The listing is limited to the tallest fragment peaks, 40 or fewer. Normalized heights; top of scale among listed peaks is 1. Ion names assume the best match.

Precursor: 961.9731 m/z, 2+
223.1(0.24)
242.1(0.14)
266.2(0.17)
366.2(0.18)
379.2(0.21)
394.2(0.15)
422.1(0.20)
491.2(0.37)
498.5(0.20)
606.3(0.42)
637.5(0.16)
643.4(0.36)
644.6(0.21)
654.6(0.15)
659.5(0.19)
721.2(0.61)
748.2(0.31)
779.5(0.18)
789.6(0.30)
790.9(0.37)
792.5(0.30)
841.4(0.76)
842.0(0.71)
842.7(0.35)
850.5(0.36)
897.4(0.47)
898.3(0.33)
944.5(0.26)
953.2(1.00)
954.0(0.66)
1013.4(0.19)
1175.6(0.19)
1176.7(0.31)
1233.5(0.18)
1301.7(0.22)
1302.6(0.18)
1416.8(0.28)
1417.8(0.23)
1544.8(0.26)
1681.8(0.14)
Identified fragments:
  491.2 y4
  606.3 y5
  721.2 y6
  1175.6 y9
  1416.8 y11
  1544.8 y12
  1681.8 y13
  841.4 y13(2+)
  242.1 b2
  379.2 b3
  748.2 b6
  659.5 b10(2+)
  953.2 precursor-H2O(2+)
  1417.8 y11+i
ID: LQHQQLYYQDDSTRK - high, 99%
Modified residues: none
Theoretical neutral mass: 1921.9282 Da
Share of listed intensity explained: 41%
Cleavages seen: 7 of 14
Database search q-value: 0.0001
Protein match: Plakophilin-4 (Pkp4, Q68FH0)
Position in protein: 1108-1122
Measured neutral mass: 1921.932 Da
Residues whose order the peaks leave open: L1-Q2, Q5-L6, Y7-Q9, S12-K15

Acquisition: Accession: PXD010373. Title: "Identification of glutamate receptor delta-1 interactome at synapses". Biological source: Mus musculus. Recorded for this sample: strain: Swiss; material: brain synaptic membrane fraction; time: postnatal day 15; extract: immunoprecipitation, on-bead tryptic digest. Cleaved with trypsin. The instrument was Orbitrap Fusion Lumos, and the fragmentation method was HCD. MS2 resolution: low (0.5 m/z tolerance).